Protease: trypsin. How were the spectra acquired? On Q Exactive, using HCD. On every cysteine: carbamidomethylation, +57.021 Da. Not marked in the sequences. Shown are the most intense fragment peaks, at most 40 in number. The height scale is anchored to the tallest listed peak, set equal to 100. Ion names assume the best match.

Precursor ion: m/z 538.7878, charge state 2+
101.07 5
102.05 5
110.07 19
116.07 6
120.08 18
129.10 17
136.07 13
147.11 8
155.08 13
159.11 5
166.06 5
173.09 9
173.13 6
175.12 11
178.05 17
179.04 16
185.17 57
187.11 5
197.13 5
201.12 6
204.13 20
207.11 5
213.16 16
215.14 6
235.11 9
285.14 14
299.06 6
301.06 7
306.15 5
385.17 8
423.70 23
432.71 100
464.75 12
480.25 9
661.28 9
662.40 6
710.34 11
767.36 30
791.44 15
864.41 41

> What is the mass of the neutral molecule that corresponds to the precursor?
With 1.00728 as the proton mass, (m/z − 1.00728) × 2 = 1075.561 Da.

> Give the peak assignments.
147.11 y1 +K | 204.13 y2 +G | 480.25 y4 +FE | 710.34 y6 +TE | 767.36 y7 +G | 864.41 y8 +P | 432.71 y8²⁺ | 213.16 b2 +LV | 187.11 y2-NH3 | 423.70 y8-H2O²⁺ | 185.17 a2 | 155.08 int(PG) | 197.13 int(VP) | 385.17 int(PGTE) | 661.28 int(PGTEFE) | 102.05 imm. E | 120.08 imm. F

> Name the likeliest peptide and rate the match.
LVPGTEFEGK (prob. 0.99)